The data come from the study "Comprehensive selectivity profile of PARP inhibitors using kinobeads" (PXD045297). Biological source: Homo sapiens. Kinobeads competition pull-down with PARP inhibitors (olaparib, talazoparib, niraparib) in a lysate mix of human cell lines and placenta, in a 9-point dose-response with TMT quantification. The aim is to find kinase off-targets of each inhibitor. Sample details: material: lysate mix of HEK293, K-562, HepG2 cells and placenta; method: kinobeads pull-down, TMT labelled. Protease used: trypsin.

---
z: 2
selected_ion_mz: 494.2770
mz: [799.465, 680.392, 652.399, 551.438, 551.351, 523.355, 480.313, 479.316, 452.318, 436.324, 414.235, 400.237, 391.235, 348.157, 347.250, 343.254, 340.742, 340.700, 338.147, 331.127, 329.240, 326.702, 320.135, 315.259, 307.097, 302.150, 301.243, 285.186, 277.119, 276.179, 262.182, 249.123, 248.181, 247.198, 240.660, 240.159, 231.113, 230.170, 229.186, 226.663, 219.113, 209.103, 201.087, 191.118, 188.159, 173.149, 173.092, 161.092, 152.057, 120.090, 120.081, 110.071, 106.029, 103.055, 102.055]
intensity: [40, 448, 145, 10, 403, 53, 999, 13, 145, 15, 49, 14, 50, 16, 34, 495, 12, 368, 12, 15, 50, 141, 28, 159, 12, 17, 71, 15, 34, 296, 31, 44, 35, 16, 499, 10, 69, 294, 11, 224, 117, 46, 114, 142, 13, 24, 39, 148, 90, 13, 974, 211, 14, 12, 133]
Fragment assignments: 161.092 is y2 +AA | 343.254 is b1 +[TMT6plex]-L | 480.313 is b2 +H | 551.351 is b3 +A | 680.392 is b4 +E | 340.700 is b4^2+ | 414.235 is b5^2+ +F | 315.259 is a1 | 452.318 is a2 | 523.355 is a3 | 652.399 is a4 | 173.092 is internal AE-CO | 191.118 is internal FA-CO | 201.087 is internal AE | 209.103 is internal HA | 219.113 is internal FA | 249.123 is internal EF-CO | 277.119 is internal EF | 320.135 is internal HAE-H2O | 338.147 is internal HAE | 348.157 is internal AEF | 102.055 is Imm-E | 110.071 is Imm-H | 120.081 is Imm-F | 230.170 is tag ion
Peptide call: [TMT6plex]-LHAEFAA
Confidence: highly likely
Formula: C43[13C]4H71N10[15N]O12 | Monoisotopic mass: 986.5388 Da | Share of listed intensity explained: 75% | Cleavages seen: 5 of 6 | Protein match: dCTP pyrophosphatase 1 (DCTPP1, Q9H773) | Protein positions: 37-43 | Peptide ends: one end was not made by the enzyme | Residues whose order the peaks leave open: none